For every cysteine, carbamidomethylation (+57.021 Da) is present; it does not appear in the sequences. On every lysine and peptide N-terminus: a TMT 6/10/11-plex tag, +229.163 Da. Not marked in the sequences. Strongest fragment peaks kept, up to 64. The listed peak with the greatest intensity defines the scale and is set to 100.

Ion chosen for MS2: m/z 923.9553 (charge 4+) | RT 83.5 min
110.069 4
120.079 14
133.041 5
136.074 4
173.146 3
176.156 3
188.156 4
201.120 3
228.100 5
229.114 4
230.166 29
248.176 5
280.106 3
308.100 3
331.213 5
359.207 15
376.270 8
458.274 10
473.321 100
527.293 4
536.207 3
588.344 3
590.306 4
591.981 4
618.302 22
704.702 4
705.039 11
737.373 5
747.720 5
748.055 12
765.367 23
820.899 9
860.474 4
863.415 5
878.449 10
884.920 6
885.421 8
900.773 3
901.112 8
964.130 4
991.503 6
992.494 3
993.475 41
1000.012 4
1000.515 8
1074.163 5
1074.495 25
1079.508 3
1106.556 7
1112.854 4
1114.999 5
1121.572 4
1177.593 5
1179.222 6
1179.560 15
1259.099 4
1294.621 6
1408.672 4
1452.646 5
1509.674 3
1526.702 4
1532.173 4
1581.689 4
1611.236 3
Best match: EVCFIDIACDEIPERYYKESEDPK
ID confidence: 0.99
PTMs: only the fixed ones
Molecular formula: C155[13C]12H257N34[15N]3O52S2
Protein's organism: Mus musculus
Measured neutral mass: 3691.792 Da
Peak identities: imm. F = 120.079, imm. C(cam) = 133.041, imm. Y = 136.074, ID-CO internal = 201.120, ID internal = 229.114, cleaved tag = 230.166, CF-CO internal = 280.106, CF internal = 308.100, a_1+ = 331.213, b_1+ = 359.207, y_1+ = 376.270, b_2+ = 458.274, y_2+ = 473.321, CFID internal = 536.207, y_3+ = 588.344, a_3+ = 590.306, b_3+ = 618.302, y_13+++ = 704.702, a_4+ = 737.373, y_14+++ = 747.720, y_14+++ 13C = 748.055, b_4+ = 765.367, b_5+ = 878.449, y_18+++ = 900.773, y_18+++ 13C = 901.112, y_12-NH3++ = 991.503, b_6+ = 993.475, y_12++ = 1000.012, y_12++ 13C = 1000.515, b_22+++ = 1074.163, b_7+ = 1106.556, b_8+ = 1177.593, b_10+ = 1452.646, b_11+ = 1581.689

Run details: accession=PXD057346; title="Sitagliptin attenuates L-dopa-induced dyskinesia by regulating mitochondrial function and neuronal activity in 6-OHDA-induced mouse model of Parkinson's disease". Species: Mus musculus. Conditions of this sample: run type: fraction series; material: striatum; mixed conditions: vehicle + L-dopa and sitagliptin + L-dopa; fraction: fraction 11. Digested with trypsin. MS/MS on Orbitrap Exploris 240, fragmentation by HCD.